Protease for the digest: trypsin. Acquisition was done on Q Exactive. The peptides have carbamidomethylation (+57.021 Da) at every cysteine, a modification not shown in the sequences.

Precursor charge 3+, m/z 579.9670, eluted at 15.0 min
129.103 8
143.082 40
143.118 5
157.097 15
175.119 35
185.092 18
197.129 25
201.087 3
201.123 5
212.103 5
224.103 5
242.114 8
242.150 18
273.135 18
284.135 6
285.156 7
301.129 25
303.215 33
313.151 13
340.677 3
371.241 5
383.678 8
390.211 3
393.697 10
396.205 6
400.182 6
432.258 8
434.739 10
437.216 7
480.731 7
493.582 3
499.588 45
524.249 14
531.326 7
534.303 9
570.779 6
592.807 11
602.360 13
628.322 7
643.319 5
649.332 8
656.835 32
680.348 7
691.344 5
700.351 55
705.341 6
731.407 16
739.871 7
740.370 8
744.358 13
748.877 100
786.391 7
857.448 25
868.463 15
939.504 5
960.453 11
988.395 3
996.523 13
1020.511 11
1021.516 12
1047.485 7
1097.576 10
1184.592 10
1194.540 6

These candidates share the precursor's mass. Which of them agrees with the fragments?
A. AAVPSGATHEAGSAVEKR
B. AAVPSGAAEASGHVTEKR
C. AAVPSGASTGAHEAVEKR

C; AAVPSGASTGAHEAVEKR. Counting the matched b and y ions gives 13 for A, 11 for B and 18 for C.

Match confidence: 0.99
Identified fragments: 175.119 -> y1+; 303.215 -> y2+; 432.258 -> y3+; 531.326 -> y4+; 602.360 -> y5+; 731.407 -> y6+; 868.463 -> y7+; 434.739 -> y7++; 939.504 -> y8+; 996.523 -> y9+; 1097.576 -> y10+; 592.807 -> y11++; 628.322 -> y12++; 656.835 -> y13++; 700.351 -> y14++; 748.877 -> y15++; 499.588 -> y15+++; 143.082 -> b2+; 242.150 -> b3+; 691.344 -> y14-H2O++; 739.871 -> y15-H2O++; 740.370 -> y15-NH3++; 157.097 -> int(PS-CO); 185.092 -> int(PS); 197.129 -> int(VP); 201.087 -> int(EA); 224.103 -> int(PSG-H2O); 242.114 -> int(PSG); 313.151 -> int(PSGA); 400.182 -> int(PSGAS); 437.216 -> int(HEAV)